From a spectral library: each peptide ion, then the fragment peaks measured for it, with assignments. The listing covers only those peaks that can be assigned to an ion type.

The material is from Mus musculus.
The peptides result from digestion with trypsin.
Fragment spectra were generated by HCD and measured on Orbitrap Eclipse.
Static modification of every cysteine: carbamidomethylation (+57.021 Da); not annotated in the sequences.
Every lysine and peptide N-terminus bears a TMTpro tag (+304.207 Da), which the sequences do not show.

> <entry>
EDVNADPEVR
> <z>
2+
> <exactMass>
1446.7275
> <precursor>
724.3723
158.092 : 3 (y(1)-NH3)
175.119 : 14 (y(1))
227.103 : 7 (int(PE))
257.160 : 4 (y(2)-NH3)
274.188 : 35 (y(2))
434.258 : 5 (b(1))
483.257 : 9 (y(4)-NH3)
500.283 : 100 (y(4))
549.285 : 15 (b(2))
762.394 : 5 (b(4))
899.456 : 6 (y(8))
948.459 : 15 (b(6))
Match confidence: almost certain

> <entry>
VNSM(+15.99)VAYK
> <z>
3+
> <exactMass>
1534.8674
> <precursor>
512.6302
136.076 : 17 (Y immonium)
217.064 : 3 (int(SM(+15.99)-H2O))
235.075 : 2 (int(SM(+15.99)))
305.215 : 9 (intact tag)
307.695 : 4 (y(2) 2+)
376.288 : 4 (a(1))
404.283 : 25 (b(1))
451.320 : 75 (y(1))
490.331 : 2 (a(2))
491.297 : 3 (precursor-CH4SO 3+)
518.326 : 40 (b(2))
577.363 : 5 (a(3))
587.347 : 66 (b(3)-H2O)
605.358 : 64 (b(3))
614.383 : 100 (y(2))
685.420 : 53 (y(3))
688.395 : 17 (b(4)-CH4SO)
734.383 : 7 (b(4)-H2O)
735.367 : 4 (b(4)-NH3)
752.393 : 83 (b(4))
784.489 : 12 (y(4))
787.463 : 4 (b(5)-CH4SO)
851.462 : 7 (b(5))
858.501 : 3 (b(6)-CH4SO)
922.499 : 5 (b(6))
Match confidence: almost certain